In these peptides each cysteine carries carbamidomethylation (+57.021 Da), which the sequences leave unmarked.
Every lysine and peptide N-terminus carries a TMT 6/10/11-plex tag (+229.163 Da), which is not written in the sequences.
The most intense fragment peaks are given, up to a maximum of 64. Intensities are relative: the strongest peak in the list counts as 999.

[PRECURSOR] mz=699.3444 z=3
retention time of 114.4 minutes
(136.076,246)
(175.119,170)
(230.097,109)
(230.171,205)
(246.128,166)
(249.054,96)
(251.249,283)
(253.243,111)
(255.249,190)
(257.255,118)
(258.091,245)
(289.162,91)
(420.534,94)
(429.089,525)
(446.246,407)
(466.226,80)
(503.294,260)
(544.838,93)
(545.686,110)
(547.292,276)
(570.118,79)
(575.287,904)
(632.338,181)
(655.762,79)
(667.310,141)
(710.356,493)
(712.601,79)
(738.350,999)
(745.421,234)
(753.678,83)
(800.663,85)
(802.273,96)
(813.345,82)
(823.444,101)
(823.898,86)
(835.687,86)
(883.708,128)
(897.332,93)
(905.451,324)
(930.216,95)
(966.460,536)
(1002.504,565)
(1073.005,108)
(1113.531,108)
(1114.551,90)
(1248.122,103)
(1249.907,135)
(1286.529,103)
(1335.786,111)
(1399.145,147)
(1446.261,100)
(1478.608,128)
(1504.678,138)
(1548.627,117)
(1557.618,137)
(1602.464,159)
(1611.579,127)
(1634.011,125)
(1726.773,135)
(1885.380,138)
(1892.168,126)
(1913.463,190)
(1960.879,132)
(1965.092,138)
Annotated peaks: 136.076 is Y immonium, 175.119 is y1, 230.097 is int(PC-28), 230.171 is whole tag, 258.091 is int(PC), 289.162 is y2, 446.246 is b2, 503.294 is y4, 547.292 is a3, 575.287 is b3, 632.338 is y5, 710.356 is a4, 738.350 is b4, 745.421 is y6, 905.451 is y7, 966.460 is b6, 1002.504 is y8, 1113.531 is y9-17
Match: TDEYLDQPCIETINR (0.99)
Chemical formula: C86[13C]4H143N22[15N]O32S; Explained intensity: 52%; Bonds covered: 11 of 14; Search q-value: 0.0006; Protein's organism: Cyprinodon variegatus

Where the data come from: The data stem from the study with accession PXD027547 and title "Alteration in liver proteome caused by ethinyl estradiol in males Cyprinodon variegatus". Source species: Cyprinodon variegatus. Conditions of this sample: run type: fraction series; material: liver; sex: male; TMT mix: 5 ethinyl estradiol 100 ng/L pools and 5 solvent control (DMSO) pools; time: 7 days exposure. The proteins were cleaved with trypsin. The data come from LTQ Orbitrap Elite.